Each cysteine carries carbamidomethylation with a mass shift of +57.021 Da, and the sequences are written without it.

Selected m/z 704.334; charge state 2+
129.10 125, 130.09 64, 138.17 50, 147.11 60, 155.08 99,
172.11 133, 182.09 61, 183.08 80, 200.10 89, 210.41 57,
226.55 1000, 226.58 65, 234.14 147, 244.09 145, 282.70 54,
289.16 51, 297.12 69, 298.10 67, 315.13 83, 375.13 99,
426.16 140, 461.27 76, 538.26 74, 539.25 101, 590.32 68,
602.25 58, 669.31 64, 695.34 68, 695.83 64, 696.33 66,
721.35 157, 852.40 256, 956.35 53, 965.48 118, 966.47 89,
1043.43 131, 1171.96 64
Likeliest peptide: QADQLMMENISK
Match probability: 99%
Chemical formula: C57H98N16O21S2 | Calculated monoisotopic mass: 1406.6534 Da | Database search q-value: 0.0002 | Measured neutral mass: 1406.653 Da | Residues whose order the peaks leave open: Q1-A2, N9-I10
Assigned peaks: 129.10 y(1)-H2O, 130.09 y(1)-NH3, 147.11 y(1), 172.11 a(2), 182.09 b(2)-H2O, 183.08 b(2)-NH3, 200.10 b(2), 234.14 y(2), 244.09 int DQ, 297.12 b(3)-H2O, 298.10 b(3)-NH3, 315.13 b(3), 375.13 int MEN, 426.16 b(4)-NH3, 461.27 y(4), 538.26 b(5)-H2O, 539.25 b(5)-NH3, 590.32 y(5), 695.34 parent-H2O 2+, 695.83 parent-NH3 2+, 696.33 parent-NH3 2+ isotope, 721.35 y(6), 852.40 y(7), 965.48 y(8), 1043.43 b(9)-H2O

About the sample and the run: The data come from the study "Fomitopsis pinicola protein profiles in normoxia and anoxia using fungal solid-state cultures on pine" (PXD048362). The sample under study is from Fomitopsis pinicola. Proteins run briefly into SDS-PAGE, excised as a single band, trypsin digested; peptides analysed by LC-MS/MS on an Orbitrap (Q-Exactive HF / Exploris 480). The peptides result from digestion with trypsin. Mass spectrometer: Orbitrap Exploris 480.